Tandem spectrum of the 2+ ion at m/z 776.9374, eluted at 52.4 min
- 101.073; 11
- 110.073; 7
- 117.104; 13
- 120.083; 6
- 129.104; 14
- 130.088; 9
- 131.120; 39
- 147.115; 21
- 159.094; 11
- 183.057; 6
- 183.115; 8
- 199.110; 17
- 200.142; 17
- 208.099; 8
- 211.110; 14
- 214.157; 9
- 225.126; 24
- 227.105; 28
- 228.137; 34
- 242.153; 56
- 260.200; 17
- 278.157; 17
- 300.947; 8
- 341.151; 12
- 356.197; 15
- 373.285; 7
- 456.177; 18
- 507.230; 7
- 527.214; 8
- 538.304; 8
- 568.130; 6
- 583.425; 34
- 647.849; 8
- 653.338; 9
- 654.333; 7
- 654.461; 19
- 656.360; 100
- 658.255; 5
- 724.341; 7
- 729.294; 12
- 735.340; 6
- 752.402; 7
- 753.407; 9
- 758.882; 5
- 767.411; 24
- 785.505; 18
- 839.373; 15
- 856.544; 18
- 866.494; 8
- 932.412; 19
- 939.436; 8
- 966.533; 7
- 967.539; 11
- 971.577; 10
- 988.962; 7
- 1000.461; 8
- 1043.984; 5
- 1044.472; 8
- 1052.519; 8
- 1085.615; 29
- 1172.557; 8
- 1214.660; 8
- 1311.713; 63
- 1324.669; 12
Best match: LQPENDAMAPIILK
Match probability: 99%
Also possible: none in contention
Formula: C69H117N17O21S; Calculated mass: 1551.8331 Da; Precursor error: +17.5 ppm; Intensity explained: 57%; Bonds covered: 11 of 13; Neutral mass: 1551.860 Da; Order taken from the database: L1-Q2, P10-I11
Fragment ions: {"656.360": "y(12)++", "1311.713": "y(12)", "242.153": "b(2)", "583.425": "y(5)", "1085.615": "y(10)", "227.105": "internal-PE", "225.126": "b(2)-NH3", "147.115": "y(1)", "654.461": "y(6)", "785.505": "y(7)", "456.177": "internal-PEND", "856.544": "y(8)", "199.110": "internal-PE-CO", "260.200": "y(2)", "129.104": "y(1)-H2O", "341.151": "internal-PEN", "101.073": "immonium Q", "971.577": "y(9)", "214.157": "a(2)", "130.088": "y(1)-NH3", "527.214": "internal-PENDA", "1214.660": "y(11)", "647.849": "y(12)-NH3++", "373.285": "y(3)", "658.255": "internal-PENDAM"}
Apparently also in the isolation window: QVDNQTLVDYLSR/2 at m/z 775.90, with b(2) 228.137, y(4) 538.304, y(5) 653.338, y(6) 752.402, y(8) 966.533

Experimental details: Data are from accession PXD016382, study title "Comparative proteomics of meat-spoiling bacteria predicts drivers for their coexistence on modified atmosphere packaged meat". Sample details: material: bacterial cells; medium: meat simulation medium; time: exponential growth phase. Protein cleavage by trypsin. Run on Q Exactive HF-X, fragmented with HCD.